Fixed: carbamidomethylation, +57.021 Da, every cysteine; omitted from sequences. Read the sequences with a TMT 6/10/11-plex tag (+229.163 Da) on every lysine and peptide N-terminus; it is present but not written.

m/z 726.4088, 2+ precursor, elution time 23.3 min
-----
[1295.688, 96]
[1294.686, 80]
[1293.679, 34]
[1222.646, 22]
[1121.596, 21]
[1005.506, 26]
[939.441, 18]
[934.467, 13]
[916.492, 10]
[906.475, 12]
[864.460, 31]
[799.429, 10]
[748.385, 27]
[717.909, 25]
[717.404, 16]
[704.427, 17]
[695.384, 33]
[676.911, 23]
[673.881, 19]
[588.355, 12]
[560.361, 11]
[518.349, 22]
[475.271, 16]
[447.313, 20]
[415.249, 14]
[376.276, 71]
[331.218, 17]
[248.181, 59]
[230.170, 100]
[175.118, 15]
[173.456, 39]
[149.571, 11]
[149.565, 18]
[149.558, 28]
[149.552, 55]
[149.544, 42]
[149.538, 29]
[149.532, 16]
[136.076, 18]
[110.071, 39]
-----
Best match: TGSICWAAK
Chance of being right: 99%
PTMs: only the fixed ones | Formula: C59[13C]8H108N14[15N]2O17S | Calculated monoisotopic mass: 1450.8008 Da | Explained intensity: 38% | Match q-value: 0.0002 | Species: Homo sapiens | Neutral mass: 1450.803 Da | Residues the ladder does not order: G2-S3
Annotated peaks:
- tag ion, 230.170
- b1, 331.218
- y1, 376.276
- y2, 447.313
- b3, 475.271
- y3, 518.349
- a4, 560.361
- b4, 588.355
- y4, 704.427
- precursor-H2O++, 717.404
- precursor-H2O++ M+1, 717.909
- b5, 748.385
- y5, 864.460
- a6, 906.475
- b6, 934.467
- b7, 1005.506
- y8, 1121.596

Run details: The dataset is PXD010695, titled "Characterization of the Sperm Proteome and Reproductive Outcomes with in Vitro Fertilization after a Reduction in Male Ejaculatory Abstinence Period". Organism of origin: Homo sapiens. The sample: material: sperm from semen; clinical group: normal. Protease: trypsin. Fragmentation was carried out by HCD, with Orbitrap Fusion as the instrument.